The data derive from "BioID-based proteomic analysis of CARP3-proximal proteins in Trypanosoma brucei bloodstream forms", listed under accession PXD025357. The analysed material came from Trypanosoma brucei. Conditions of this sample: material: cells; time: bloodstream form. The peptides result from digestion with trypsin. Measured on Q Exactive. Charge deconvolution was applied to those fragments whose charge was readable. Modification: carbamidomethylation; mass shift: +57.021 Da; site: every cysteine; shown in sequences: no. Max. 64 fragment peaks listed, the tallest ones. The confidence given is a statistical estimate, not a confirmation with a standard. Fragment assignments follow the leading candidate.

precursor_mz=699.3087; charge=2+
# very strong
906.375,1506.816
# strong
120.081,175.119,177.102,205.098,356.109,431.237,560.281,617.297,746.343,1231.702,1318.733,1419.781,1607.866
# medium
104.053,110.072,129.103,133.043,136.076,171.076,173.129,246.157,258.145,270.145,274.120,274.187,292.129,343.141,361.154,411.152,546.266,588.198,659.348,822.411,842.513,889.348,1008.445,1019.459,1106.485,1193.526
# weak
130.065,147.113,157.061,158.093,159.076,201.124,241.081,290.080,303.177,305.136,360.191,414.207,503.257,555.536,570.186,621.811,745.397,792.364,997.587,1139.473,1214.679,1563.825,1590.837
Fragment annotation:
y1 +R	175.119
y2 +Q	303.177
y3 +Q	431.237
y4 +D	546.266
y5 +A	617.297
y6 +E	746.343
y7 +C	906.375
y8 +L	1019.459
y9 +S	1106.485
y10 +S	1193.526
b2 +GF	205.098
b3 +S	292.129
y1-NH3	158.093
y3-NH3	414.207
y7-NH3	889.348
b3-H2O	274.120
b4-H2O	361.154
a2	177.102
int SL-CO	173.129
int SL	201.124
int CE	290.080
immonium F	120.081
immonium C(cam)	133.043
Ranked matches:
1. GFSSLCEADQQR | firm, 99%
Modifications: only the fixed ones
Calculated mass: 1396.6041 Da
Matched intensity: 50%
Bonds covered: 10 of 11
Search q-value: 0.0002
Protein's organism: Trypanosoma brucei
Precursor neutral mass: 1396.603 Da
Order not fixed by the main ion series: G1-F2